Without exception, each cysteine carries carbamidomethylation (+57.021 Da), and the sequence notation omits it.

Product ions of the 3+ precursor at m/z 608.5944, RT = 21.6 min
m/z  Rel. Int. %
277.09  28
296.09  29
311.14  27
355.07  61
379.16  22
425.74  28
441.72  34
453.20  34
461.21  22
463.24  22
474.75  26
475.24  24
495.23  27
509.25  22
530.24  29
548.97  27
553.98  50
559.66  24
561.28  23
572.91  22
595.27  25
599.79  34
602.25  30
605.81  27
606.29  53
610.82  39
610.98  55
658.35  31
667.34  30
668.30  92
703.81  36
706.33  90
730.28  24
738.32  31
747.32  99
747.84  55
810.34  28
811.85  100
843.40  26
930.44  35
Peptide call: NSESAFEESHSSEEVR
Estimated probability: 99%
Close rivals: -
Modifications: none | Mass error: +0.4 ppm | Explained intensity: 35%
Labelled peaks: 706.33 [y_6+], 843.40 [y_7+], 930.44 [y_8+], 530.24 [y_9++], 668.30 [y_11++], 703.81 [y_12++], 747.32 [y_13++], 811.85 [y_14++], 738.32 [y_13-H2O++]

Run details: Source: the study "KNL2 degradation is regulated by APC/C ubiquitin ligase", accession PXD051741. The sample originates from Arabidopsis thaliana. Recorded for this sample: extract: IgG bead affinity purification, in-gel tryptic digest. Proteins were subjected to digestion with trypsin. Instrument | maXis.